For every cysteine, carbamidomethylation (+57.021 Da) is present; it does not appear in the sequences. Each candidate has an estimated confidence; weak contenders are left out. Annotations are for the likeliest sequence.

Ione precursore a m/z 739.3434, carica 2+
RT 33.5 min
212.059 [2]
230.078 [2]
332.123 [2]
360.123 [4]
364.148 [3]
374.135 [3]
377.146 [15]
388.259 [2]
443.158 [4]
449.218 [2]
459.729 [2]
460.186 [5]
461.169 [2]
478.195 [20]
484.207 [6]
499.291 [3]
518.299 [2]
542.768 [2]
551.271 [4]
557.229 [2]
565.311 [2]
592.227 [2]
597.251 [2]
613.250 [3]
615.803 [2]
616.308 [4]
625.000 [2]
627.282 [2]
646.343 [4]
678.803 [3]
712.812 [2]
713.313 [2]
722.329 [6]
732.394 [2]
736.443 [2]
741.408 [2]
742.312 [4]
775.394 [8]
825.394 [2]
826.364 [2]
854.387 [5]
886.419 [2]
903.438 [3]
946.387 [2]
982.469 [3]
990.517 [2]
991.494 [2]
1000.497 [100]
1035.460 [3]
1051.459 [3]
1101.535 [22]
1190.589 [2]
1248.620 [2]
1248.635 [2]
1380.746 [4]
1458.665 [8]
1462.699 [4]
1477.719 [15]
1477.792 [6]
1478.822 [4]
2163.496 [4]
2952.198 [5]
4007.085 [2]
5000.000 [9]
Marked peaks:
388.26: y3 +QIK
646.34: y5 +EE
775.39: y6 +E
903.44: y7 +Q
1000.50: y8 +P
1101.54: y9 +T
551.27: y9++
1248.62: y10 +F
230.08: b2 +ND
377.15: b3 +F
478.20: b4 +T
499.29: y4-H2O
886.42: y7-NH3
982.47: y8-H2O
542.77: y9-NH3++
615.80: y10-H2O++
360.12: b3-NH3
460.19: b4-H2O
461.17: b4-NH3
557.23: b5-H2O
484.21: PQEE internal
613.25: PQEEE internal
Putative peptide: NDFTPQEEEQIK (0.99)
PTMs: none
Mass error: -0.7 ppm
Explained intensity: 61%
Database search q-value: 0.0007
Order not fixed by the main ion series: N1-D2, Q10-K12

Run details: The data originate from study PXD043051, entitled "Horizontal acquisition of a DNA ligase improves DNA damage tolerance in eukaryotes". Derived from Adineta vaga. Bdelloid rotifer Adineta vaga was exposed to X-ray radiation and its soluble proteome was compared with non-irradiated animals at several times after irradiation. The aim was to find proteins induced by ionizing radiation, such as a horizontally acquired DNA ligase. Sample conditions: material: whole animal soluble protein extract. enzyme=trypsin. Source instrument: timsTOF Pro.